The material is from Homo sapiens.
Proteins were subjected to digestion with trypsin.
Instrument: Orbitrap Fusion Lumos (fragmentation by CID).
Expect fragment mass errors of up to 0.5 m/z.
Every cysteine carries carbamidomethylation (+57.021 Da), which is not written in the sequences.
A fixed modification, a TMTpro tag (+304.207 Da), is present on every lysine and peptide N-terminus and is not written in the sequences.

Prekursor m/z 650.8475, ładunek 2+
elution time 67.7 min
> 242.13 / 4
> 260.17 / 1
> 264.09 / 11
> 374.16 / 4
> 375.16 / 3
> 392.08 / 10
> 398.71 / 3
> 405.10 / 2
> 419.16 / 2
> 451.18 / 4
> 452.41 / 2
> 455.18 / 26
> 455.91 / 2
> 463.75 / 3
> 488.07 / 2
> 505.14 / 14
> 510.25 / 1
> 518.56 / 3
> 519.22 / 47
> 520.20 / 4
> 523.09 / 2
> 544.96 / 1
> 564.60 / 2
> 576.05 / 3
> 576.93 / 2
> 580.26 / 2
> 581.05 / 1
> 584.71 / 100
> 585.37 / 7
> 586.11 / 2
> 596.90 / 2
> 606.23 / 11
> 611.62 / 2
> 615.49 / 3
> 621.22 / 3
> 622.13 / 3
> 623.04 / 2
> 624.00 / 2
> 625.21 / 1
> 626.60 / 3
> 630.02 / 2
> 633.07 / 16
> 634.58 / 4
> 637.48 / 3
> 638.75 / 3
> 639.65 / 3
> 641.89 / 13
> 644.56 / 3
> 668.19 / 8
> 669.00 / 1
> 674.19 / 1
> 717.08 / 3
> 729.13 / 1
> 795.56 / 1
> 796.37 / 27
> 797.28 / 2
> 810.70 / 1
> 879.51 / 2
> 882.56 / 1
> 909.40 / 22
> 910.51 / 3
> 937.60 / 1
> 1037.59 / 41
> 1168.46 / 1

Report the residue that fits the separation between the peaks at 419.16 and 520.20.
The residue matching the gap of 101.04 is threonine (T), residue mass 101.05.

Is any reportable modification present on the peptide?
Negative.

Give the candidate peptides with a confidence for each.
#1 NTLYLQMN (prob. 99%)

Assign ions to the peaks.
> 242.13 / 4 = n/a
> 260.17 / 1 = n/a
> 264.09 / 11 = y2
> 374.16 / 4 = y3-H2O
> 375.16 / 3 = n/a
> 392.08 / 10 = y3
> 398.71 / 3 = n/a
> 405.10 / 2 = n/a
> 419.16 / 2 = b1
> 451.18 / 4 = n/a
> 452.41 / 2 = n/a
> 455.18 / 26 = n/a
> 455.91 / 2 = n/a
> 463.75 / 3 = n/a
> 488.07 / 2 = n/a
> 505.14 / 14 = y4
> 510.25 / 1 = n/a
> 518.56 / 3 = n/a
> 519.22 / 47 = n/a
> 520.20 / 4 = b2
> 523.09 / 2 = n/a
> 544.96 / 1 = n/a
> 564.60 / 2 = n/a
> 576.05 / 3 = n/a
> 576.93 / 2 = n/a
> 580.26 / 2 = n/a
> 581.05 / 1 = n/a
> 584.71 / 100 = n/a
> 585.37 / 7 = n/a
> 586.11 / 2 = n/a
> 596.90 / 2 = n/a
> 606.23 / 11 = n/a
> 611.62 / 2 = n/a
> 615.49 / 3 = n/a
> 621.22 / 3 = n/a
> 622.13 / 3 = n/a
> 623.04 / 2 = n/a
> 624.00 / 2 = n/a
> 625.21 / 1 = n/a
> 626.60 / 3 = n/a
> 630.02 / 2 = n/a
> 633.07 / 16 = n/a
> 634.58 / 4 = n/a
> 637.48 / 3 = n/a
> 638.75 / 3 = n/a
> 639.65 / 3 = n/a
> 641.89 / 13 = p-H2O++
> 644.56 / 3 = n/a
> 668.19 / 8 = y5
> 669.00 / 1 = y5 isotope
> 674.19 / 1 = n/a
> 717.08 / 3 = n/a
> 729.13 / 1 = n/a
> 795.56 / 1 = n/a
> 796.37 / 27 = b4
> 797.28 / 2 = b4 isotope
> 810.70 / 1 = n/a
> 879.51 / 2 = n/a
> 882.56 / 1 = n/a
> 909.40 / 22 = b5
> 910.51 / 3 = b5 isotope
> 937.60 / 1 = n/a
> 1037.59 / 41 = b6
> 1168.46 / 1 = n/a

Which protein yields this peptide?
Immunoglobulin heavy variable 3-30-5 (IGHV3-30-5, P0DP03), residues 96 to 103; it is shared, with other genes numbering 8.

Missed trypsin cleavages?
Missed sites: 0.

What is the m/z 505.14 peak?
The peak at m/z 505.14 belongs to y4, i.e. the last 4 residues (LQMN), charge 1+.

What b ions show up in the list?
b1, b2, b4, b5 and b6.